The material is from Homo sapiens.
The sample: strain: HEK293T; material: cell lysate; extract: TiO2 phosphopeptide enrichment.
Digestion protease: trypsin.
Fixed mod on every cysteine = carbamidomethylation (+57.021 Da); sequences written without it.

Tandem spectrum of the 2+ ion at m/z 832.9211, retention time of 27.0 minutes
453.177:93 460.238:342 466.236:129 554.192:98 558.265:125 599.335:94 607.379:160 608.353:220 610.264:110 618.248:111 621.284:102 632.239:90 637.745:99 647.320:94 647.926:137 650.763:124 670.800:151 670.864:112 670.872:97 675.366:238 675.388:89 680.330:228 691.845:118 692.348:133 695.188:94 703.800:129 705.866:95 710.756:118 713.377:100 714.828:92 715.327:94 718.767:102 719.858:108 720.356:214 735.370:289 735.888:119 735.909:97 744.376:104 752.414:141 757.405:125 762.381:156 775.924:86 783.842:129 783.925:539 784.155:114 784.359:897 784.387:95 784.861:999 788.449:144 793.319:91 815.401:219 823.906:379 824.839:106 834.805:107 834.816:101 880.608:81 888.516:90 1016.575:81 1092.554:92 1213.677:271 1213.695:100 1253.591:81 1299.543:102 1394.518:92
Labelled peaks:
y4 460.238
b6-H2O 632.239
y6 675.366
b7-H3PO4 680.330
precursor-H3PO4 2+ 783.925
y7 788.449
precursor-H2O 2+ 823.906
y11 1213.677
Best hit: NLGS(ph)PTQVISKPESK - 85%; alternatively something unlisted - 15%
PTMs: phosphorylation on S4
Precursor error: +5.7 ppm
Explained intensity: 21%
Bonds covered: 4 of 14
Source protein: TERF1-interacting nuclear factor 2 (TINF2, Q9BSI4)
Position in protein: 292-306